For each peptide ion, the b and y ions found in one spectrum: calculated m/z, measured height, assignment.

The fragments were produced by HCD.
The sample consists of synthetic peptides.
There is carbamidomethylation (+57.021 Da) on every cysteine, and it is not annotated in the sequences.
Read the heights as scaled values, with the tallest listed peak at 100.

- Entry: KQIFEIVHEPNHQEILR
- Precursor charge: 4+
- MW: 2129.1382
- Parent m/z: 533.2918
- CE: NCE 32
M/Z	Rel. Int. [%]	ion
175.119	38.4	y1
257.161	11.8	b2
288.203	21.0	y2
323.682	2.9	b5++
329.698	6.3	y5++
370.245	14.5	b3
398.227	38.3	y6++
401.287	35.8	y3
424.886	55.2	y10+++
455.249	9.7	y7++
457.909	14.4	y11+++
491.593	11.0	b12+++
495.604	10.5	y12+++
498.287	13.1	b8++
503.775	65.6	y8++
517.313	9.9	b4
530.330	96.8	y4
534.279	8.0	b13+++
538.618	6.9	y13+++
562.809	15.7	b9++
568.296	18.2	y9++
577.293	9.7	b14+++
587.641	20.8	y14+++
611.335	4.7	b10++
625.336	15.6	y15+++
636.826	100.0	y10++
646.356	51.1	b5
658.388	77.4	y5
668.022	4.8	y16+++
668.356	30.7	b11++
686.360	43.3	y11++
736.886	10.1	b12++
742.902	25.7	y12++
759.440	42.7	b6
795.447	14.6	y6
807.423	25.9	y13++
858.508	22.5	b7
880.958	36.2	y14++
909.490	5.6	y7
937.500	1.6	y15++
995.567	2.5	b8
1006.543	89.2	y8
1124.610	4.1	b9
1135.585	15.3	y9
1272.644	5.4	y10
1335.706	1.2	b11
END

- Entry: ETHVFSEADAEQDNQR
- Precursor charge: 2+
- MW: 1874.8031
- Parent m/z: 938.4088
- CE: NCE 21
M/Z	Rel. Int. [%]	ion
368.156	37.2	b3
417.220	15.3	y3
467.225	85.3	b4
532.247	12.6	y4
614.293	40.6	b5
660.306	15.1	y5
701.325	11.5	b6
789.349	18.1	y6
823.364	94.1	y14++
830.368	10.8	b7
860.386	39.4	y7
873.888	34.0	y15++
901.405	20.6	b8
975.413	19.7	y8
1016.432	22.9	b9
1046.450	36.5	y9
1087.469	11.7	b10
1175.492	14.9	y10
1216.512	9.8	b11
1262.524	62.4	y11
1344.570	6.3	b12
1409.593	100.0	y12
1459.597	12.9	b13
1508.661	24.6	y13
END

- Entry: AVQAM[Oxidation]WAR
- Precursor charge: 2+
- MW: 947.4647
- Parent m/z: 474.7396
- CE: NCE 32
M/Z	Rel. Int. [%]	ion
171.113	56.8	b2
175.119	33.8	y1
246.156	34.5	y2
290.139	9.7	y4++
299.171	21.6	b3
325.658	3.1	y5++
370.208	5.7	b4
389.687	8.9	y6++
432.235	59.4	y3
439.221	6.3	y7++
579.271	33.5	y4
650.308	99.4	y5
778.366	100.0	y6
877.435	1.3	y7
END

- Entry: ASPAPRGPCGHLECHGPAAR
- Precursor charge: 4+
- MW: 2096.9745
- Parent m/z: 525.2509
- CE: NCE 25
M/Z	Rel. Int. [%]	ion
159.076	9.5	b2
175.119	0.7	y1
207.627	1.0	y4++
236.137	0.9	y5++
327.166	0.8	b4
384.682	2.2	y7++
414.246	2.5	y4
449.203	0.6	y8++
471.267	2.5	y5
505.745	1.4	y9++
591.279	23.1	y16+++
614.958	8.3	y17+++
641.962	1.4	b19+++
647.309	100.0	y18+++
676.320	3.0	y19+++
768.357	0.9	y7
897.400	0.9	y8
END

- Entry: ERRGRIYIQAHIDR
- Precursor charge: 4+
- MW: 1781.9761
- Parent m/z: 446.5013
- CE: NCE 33
M/Z	Rel. Int. [%]	ion
175.119	63.1	y1
270.648	35.4	y4++
290.146	18.0	y2
306.167	6.5	y5++
311.179	5.7	b7+++
328.191	4.5	b5++
391.560	33.1	b9+++
403.230	77.8	y3
415.239	10.0	b10+++
426.738	4.4	y7++
428.911	2.7	y10+++
442.252	100.0	b3
460.925	7.2	b11+++
466.265	4.8	b7++
499.951	5.2	y12+++
508.270	3.2	y8++
522.807	12.9	b8++
536.962	5.5	b13+++
540.289	34.4	y4
564.812	6.5	y9++
586.836	29.8	b9++
611.326	20.3	y5
622.355	28.9	b10++
690.884	4.2	b11++
739.385	5.8	y6
END

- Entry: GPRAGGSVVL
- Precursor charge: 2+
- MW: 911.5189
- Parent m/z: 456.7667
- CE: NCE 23
M/Z	Rel. Int. [%]	ion
132.102	24.9	y1
231.170	24.4	y2
311.183	0.8	b3
330.239	0.2	y3
341.685	22.4	b8++
382.220	4.2	b4
391.219	21.5	b9++
439.241	0.6	b5
496.263	0.7	b6
583.295	6.1	b7
682.363	100.0	b8
781.432	31.5	b9
END